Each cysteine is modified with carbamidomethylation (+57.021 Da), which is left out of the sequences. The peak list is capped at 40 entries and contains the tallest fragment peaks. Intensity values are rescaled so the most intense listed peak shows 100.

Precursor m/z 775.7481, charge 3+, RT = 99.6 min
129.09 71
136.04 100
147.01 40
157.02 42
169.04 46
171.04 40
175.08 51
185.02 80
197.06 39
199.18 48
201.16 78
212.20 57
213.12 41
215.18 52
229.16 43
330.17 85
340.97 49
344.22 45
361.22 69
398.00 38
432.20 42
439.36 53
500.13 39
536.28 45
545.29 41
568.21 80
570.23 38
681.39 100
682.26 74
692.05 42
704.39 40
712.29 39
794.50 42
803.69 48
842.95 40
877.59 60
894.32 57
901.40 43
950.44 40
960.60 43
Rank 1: QKTDLRMVVVDYLQLMTSGK [45%]
Measured neutral mass: 2324.222 Da
Annotated peaks: b2++ or y1-H2O (129.09); imm(Y) (136.04); y1 (147.01); a2 (229.16); a3 (330.17); b9++ (536.28); y8 (877.59)

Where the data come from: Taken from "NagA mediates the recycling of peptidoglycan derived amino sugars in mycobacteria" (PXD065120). Source organism: Mycolicibacterium smegmatis. Conditions of this sample: material: whole cells; medium: Middlebrook 7H9; time: mid-exponential phase (OD600 0.8); genotype: nagA deletion mutant. Proteolysis: trypsin. Acquisition was done on Orbitrap Fusion. Fragment tolerance: 0.5 m/z.